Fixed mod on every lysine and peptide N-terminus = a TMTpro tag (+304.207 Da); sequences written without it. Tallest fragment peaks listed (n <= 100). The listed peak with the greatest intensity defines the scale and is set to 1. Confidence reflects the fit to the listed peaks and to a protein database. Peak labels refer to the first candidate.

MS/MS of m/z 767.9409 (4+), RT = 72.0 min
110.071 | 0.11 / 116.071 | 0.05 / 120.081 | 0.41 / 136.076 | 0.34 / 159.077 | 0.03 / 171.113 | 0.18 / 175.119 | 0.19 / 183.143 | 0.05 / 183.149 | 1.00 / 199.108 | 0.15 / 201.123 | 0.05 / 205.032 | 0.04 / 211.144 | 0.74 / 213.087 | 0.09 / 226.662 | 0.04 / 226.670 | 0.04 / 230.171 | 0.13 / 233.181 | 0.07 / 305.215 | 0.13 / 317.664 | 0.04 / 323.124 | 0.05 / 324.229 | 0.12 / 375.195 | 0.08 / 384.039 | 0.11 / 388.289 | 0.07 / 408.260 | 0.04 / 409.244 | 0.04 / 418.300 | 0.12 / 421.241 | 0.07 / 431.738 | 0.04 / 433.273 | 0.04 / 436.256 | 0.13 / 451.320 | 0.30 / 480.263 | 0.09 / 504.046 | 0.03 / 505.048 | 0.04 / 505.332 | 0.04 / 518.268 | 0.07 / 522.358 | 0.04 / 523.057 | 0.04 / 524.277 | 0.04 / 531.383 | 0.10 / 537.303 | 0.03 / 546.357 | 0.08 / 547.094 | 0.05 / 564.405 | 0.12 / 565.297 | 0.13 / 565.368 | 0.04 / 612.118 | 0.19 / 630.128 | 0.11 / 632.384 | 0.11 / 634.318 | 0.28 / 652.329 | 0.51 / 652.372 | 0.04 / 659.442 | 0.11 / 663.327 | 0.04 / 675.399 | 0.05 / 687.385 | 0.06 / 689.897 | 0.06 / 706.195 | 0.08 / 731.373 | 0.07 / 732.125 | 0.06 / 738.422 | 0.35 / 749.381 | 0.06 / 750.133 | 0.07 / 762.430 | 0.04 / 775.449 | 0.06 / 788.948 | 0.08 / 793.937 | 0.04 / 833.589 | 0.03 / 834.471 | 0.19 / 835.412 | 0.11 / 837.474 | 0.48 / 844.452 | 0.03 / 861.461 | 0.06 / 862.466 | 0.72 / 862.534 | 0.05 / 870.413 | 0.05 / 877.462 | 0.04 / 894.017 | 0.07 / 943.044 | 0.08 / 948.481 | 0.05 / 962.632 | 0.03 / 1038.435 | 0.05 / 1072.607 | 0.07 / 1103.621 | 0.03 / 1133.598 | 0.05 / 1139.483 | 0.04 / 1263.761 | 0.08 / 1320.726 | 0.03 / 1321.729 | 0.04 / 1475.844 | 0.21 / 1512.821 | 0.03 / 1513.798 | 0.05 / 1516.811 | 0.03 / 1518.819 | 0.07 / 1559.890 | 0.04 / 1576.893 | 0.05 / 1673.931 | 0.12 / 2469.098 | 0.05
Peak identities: y1 at 175.12, y4 at 833.59, y5 at 962.63, y8 at 1263.76, y8^2 at 632.38, y9^2 at 689.90, y10 at 1475.84, y10^2 at 738.42, y11 at 1576.89, y11^2 at 788.95, y12 at 1673.93, y12^2 at 837.47, y13^2 at 894.02, b1 at 436.26, b2 at 565.30, b3 at 652.33, b4 at 749.38, b5 at 862.47, b7 at 1072.61, b3-18 at 634.32, b4-18 at 731.37, b5-18 at 844.45, a1 at 408.26, a2 at 537.30, a5 at 834.47, int(IPI) at 324.23, int(PLPT) at 409.24, intact tag at 305.22
Putative peptide: MESPIPILPLPTPDAETEKLIR (very high)
Calculated mass: 3067.7488 Da
Precursor mass error: -4.7 ppm
Matched intensity: 38%
Bonds covered: 15 of 21
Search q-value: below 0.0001
Source protein: Septin-5 (SEPTIN5, Q99719)
Location: 325-346

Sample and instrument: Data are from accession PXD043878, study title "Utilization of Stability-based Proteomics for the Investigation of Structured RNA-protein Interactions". The origin of the sample is Homo sapiens. Conditions of this sample: strain: LNCaP; material: nuclear lysate. Proteolysis: trypsin. Fragment spectra were generated by HCD and measured on Orbitrap Exploris 480.